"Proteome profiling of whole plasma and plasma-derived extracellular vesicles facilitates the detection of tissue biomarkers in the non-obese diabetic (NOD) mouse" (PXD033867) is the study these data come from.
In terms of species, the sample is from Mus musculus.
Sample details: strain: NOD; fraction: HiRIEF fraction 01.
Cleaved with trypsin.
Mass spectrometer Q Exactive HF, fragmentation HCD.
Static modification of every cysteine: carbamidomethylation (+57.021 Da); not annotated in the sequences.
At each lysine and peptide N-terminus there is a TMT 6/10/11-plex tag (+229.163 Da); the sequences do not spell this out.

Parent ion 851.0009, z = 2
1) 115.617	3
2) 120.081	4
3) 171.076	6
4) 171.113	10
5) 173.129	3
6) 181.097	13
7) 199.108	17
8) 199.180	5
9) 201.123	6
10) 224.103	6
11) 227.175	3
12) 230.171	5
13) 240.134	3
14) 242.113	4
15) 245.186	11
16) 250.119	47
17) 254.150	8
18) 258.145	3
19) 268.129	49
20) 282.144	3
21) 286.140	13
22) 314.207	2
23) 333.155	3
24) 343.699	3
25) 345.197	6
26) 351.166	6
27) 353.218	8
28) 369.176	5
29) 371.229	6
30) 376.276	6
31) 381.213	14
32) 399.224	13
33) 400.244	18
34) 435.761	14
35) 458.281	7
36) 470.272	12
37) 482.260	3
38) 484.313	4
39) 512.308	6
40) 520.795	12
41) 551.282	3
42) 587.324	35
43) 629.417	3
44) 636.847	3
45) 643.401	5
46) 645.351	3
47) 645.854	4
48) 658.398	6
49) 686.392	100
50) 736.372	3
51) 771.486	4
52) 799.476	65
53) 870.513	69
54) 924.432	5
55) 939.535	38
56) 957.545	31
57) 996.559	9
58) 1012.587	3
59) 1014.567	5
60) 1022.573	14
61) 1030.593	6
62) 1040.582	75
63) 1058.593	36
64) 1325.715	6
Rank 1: DLEVIASTPTSLLI
Estimated probability: 0.99
Also possible: none in contention
Chemical formula: C74[13C]4H134N15[15N]O25
Share of listed intensity explained: 72%
Measured neutral mass: 1699.987 Da
Cleavage: one end was not made by the enzyme
Order not fixed by the main ion series: P9-L12
What each peak is: 245.186 = y2, 643.401 = y6, 345.197 = b1, 458.281 = b2, 587.324 = b3, 686.392 = b4, 799.476 = b5, 870.513 = b6, 957.545 = b7, 1058.593 = b8, 227.175 = y2-H2O, 939.535 = b7-H2O, 1040.582 = b8-H2O, 1325.715 = b11-H2O, 658.398 = a4, 771.486 = a5, 1030.593 = a8, 171.113 = internal TP-CO, 173.129 = internal SL-CO, 181.097 = internal TP-H2O, 199.108 = internal TP, 201.123 = internal SL, 268.129 = internal STP-H2O, 286.140 = internal STP, 314.207 = internal SLL, 371.229 = internal VIAS, 399.224 = internal PTSL, 512.308 = internal PTSLL, 230.171 = cleaved tag